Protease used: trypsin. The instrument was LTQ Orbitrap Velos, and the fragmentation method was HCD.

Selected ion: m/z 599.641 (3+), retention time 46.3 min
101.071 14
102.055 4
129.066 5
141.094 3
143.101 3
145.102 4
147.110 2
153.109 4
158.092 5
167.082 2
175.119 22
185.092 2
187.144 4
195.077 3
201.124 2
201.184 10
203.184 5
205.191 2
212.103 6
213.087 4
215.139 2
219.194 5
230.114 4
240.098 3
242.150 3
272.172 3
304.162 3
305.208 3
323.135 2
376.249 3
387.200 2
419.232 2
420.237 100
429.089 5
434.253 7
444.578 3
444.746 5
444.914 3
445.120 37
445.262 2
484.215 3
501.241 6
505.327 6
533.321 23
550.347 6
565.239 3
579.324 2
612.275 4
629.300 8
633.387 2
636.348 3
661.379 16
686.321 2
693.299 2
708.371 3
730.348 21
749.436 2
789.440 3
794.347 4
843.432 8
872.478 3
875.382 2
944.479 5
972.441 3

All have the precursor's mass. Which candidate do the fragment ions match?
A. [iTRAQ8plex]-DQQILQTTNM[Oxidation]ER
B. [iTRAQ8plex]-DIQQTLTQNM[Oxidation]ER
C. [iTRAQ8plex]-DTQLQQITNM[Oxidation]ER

Answer: B

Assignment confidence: 99%
Peak labels: 175.119 is y1+, 304.162 is y2+, 565.239 is y4+, 693.299 is y5+, 794.347 is y6+, 420.237 is b1+, 533.321 is b2+, 661.379 is b3+, 789.440 is b4+, 158.092 is y1-NH3+, 387.200 is y3-CH4SO+, 501.241 is y4-CH4SO+, 629.300 is y5-CH4SO+, 730.348 is y6-CH4SO+, 843.432 is y7-CH4SO+, 944.479 is y8-CH4SO+, 872.478 is b5-H2O+, 505.327 is a2+, 633.387 is a3+, 187.144 is int TL-CO, 212.103 is int QT-H2O, 215.139 is int TL, 230.114 is int QT, 242.150 is int IQ, 101.071 is imm. Q, 102.055 is imm. E, 305.208 is intact tag